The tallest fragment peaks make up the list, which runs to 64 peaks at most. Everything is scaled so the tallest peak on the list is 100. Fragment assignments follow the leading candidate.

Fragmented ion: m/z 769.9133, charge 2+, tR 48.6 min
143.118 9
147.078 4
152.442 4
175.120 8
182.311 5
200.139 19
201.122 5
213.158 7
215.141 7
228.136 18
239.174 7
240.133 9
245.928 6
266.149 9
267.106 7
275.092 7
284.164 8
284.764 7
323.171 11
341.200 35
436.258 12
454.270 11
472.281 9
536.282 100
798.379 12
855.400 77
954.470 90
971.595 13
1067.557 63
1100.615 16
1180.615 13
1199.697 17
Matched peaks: y1 (175.120) | y4 (536.282) | y6 (798.379) | y7 (855.400) | y8 (954.470) | y9 (1067.557) | b5 (472.281) | b11 (1100.615) | b3-H2O (240.133) | b5-H2O (454.270) | a2 (143.118) | int. LS (201.122) | int. TL (215.141)
Best candidate: GLSTLIVGFDPYTR, probability 0.99
Modified residues: none
Mass error: -1.3 ppm
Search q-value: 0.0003
From protein: Proteasome subunit alpha type-7-A (PAD1, P30186)
Measured neutral mass: 1537.812 Da
Residues whose order the peaks leave open: G1-L5, F9-D10, Y12-T13

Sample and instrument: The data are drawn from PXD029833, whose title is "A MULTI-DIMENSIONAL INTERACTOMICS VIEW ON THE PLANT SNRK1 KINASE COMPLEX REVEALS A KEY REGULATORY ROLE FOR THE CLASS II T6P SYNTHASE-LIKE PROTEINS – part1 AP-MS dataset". The sample was sourced from Arabidopsis thaliana. The protease used was trypsin.